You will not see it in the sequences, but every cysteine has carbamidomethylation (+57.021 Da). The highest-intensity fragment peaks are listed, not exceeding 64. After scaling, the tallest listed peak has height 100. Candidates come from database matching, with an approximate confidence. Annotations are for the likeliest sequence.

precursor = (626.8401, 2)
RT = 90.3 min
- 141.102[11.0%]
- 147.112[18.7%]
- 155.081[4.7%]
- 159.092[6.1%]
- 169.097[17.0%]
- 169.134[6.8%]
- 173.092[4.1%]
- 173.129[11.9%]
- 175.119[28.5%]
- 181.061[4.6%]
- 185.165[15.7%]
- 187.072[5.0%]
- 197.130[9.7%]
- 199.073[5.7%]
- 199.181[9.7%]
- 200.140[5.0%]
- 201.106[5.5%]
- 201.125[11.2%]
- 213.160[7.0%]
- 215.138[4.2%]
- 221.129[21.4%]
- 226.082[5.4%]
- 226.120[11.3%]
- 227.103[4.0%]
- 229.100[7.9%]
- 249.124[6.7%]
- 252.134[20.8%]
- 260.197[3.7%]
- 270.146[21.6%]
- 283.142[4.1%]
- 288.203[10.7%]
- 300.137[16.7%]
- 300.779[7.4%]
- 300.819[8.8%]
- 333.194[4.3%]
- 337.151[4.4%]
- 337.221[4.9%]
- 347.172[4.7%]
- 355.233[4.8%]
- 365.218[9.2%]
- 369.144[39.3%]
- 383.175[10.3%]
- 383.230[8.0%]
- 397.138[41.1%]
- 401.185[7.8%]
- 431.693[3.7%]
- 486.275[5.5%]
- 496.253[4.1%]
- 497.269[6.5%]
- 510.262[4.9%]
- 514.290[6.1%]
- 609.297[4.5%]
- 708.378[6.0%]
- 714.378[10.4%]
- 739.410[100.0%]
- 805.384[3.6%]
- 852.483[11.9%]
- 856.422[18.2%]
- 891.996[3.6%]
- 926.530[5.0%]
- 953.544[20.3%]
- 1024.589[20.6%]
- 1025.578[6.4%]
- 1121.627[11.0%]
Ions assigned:
m/z 175.119: y1
m/z 288.203: y2
m/z 739.410: y6
m/z 852.483: y7
m/z 953.544: y8
m/z 1024.589: y9
m/z 1121.627: y10
m/z 229.100: b2
m/z 300.137: b3
m/z 401.185: b4
m/z 497.269: y4-NH3
m/z 383.175: b4-H2O
m/z 496.253: b5-H2O
m/z 201.106: a2
m/z 252.134: PAT-H2O internal
m/z 270.146: PAT internal
m/z 383.230: PATL internal
Leading candidate: MPATLPQPELR
How sure: 99%
Formula: C55H93N15O16S
Calculated mass: 1251.6645 Da
Precursor mass error: +0.9 ppm
Explained intensity: 43%
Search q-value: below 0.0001
Source protein: Anoctamin (Ano10, A0ABK0LE79)
Taxon: Rattus norvegicus
Observed mass: 1251.666 Da
Order taken from the database: P6-E9

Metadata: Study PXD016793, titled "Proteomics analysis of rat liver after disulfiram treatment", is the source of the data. The sample material stems from Rattus norvegicus. The sample: strain: Sprague-Dawley; material: liver; treatment: disulfiram; dose: 100 mg/kg body weight; medium: standard diet; time: 12 weeks. Protein digestion was performed with trypsin. Instrument: Q Exactive (fragmentation by HCD).